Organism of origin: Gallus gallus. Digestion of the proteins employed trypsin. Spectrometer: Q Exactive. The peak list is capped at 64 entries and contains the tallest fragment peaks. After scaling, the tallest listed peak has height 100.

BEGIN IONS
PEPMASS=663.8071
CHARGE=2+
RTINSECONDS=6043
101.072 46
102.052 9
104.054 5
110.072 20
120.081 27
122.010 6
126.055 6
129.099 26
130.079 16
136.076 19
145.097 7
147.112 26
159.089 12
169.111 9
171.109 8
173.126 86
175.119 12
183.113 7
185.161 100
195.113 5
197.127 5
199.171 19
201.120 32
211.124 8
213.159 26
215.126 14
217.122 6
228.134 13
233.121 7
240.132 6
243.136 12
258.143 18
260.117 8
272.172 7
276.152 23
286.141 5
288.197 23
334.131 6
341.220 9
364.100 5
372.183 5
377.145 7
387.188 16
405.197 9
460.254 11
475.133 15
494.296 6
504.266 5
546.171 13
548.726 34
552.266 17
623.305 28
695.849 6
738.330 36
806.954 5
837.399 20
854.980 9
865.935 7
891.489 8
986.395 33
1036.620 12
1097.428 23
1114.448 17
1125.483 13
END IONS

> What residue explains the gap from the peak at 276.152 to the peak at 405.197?
gap=129.045; residue=glutamate (E); residue mass=129.043

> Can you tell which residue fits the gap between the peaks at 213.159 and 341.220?
The difference is 128.061, which corresponds to glutamine (Q), residue mass 128.059.

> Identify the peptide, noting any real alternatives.
LVQC[Methylthio]VDAFEEK (high)

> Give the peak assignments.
[(101.072, "imm. Q"), (120.081, "imm. F"), (147.112, "y1"), (213.159, "b2"), (258.143, "y2-H2O"), (276.152, "y2"), (286.141, "int(VDA)"), (341.220, "b3"), (364.100, "int(C[Methylthio]VD)"), (387.188, "y3-H2O"), (405.197, "y3"), (548.726, "y9-H2O²⁺"), (552.266, "y4"), (623.305, "y5"), (738.330, "y6"), (837.399, "y7"), (986.395, "y8"), (1097.428, "y9-NH3"), (1114.448, "y9")]

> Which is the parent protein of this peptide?
Myosin light chain kinase, smooth muscle (Mylk, P11799), residues 1510 to 1520; the same sequence is also encoded elsewhere (other genes: 1).

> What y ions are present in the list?
y1, y2, y3, y4, y5, y6, y7, y8 and y9.

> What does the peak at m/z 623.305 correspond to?
mz=623.305; ion=y5; description=the last 5 residues (AFEEK), charge 1+

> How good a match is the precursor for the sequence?
Error +0.1 ppm vs. calculated m/z 663.8071.